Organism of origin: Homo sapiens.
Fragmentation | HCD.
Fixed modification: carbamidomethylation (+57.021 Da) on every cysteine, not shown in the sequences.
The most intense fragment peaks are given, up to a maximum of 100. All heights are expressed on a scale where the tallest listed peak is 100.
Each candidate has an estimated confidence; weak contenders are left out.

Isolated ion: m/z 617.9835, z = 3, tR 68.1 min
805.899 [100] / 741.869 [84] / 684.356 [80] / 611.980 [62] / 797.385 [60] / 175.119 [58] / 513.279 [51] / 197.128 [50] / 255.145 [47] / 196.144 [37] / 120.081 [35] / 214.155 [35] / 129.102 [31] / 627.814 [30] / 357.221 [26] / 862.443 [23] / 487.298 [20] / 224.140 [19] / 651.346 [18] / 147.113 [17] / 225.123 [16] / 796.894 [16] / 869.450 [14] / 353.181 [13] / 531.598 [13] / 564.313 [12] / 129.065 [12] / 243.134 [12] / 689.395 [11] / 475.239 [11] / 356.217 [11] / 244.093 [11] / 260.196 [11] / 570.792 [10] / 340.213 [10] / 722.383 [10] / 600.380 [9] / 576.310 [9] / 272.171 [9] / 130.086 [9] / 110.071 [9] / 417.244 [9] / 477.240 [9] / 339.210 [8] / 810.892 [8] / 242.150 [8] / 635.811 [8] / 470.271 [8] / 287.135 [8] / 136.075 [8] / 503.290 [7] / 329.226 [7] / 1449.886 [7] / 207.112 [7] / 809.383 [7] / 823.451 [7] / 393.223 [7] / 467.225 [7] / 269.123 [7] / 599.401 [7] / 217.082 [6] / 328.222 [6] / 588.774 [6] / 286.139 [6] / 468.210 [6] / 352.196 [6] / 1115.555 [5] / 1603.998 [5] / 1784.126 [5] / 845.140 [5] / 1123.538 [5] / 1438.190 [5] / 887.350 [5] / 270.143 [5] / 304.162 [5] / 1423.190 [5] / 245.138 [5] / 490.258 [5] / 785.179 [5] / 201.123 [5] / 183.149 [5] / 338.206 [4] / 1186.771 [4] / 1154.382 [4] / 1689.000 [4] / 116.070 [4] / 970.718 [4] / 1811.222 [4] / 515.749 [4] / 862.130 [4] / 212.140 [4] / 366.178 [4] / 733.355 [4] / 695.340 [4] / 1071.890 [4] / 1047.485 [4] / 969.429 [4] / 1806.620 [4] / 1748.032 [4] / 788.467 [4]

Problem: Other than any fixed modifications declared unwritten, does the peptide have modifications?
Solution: No, none.

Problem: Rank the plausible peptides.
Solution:
#1 QLQDLNDRFASFIER - 99%

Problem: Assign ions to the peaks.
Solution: 175.119 y1 | 304.162 y2 | 417.244 y3 | 564.313 y4 | 651.346 y5 | 722.383 y6 | 869.450 y7 | 513.279 y8++ | 570.792 y9++ | 627.814 y10++ | 684.356 y11++ | 741.869 y12++ | 805.899 y13++ | 862.443 y14++ | 242.150 b2 | 287.135 y2-NH3 | 733.355 y12-NH3++ | 796.894 y13-H2O++ | 797.385 y13-NH3++ | 224.140 b2-H2O | 225.123 b2-NH3 | 352.196 b3-H2O | 353.181 b3-NH3 | 467.225 b4-H2O | 468.210 b4-NH3 | 695.340 b6-NH3 | 809.383 b7-H2O | 635.811 b11-H2O++ | 214.155 a2 | 611.980 parent-H2O+++ | 243.134 int IE | 244.093 int QD | 120.081 Imm-F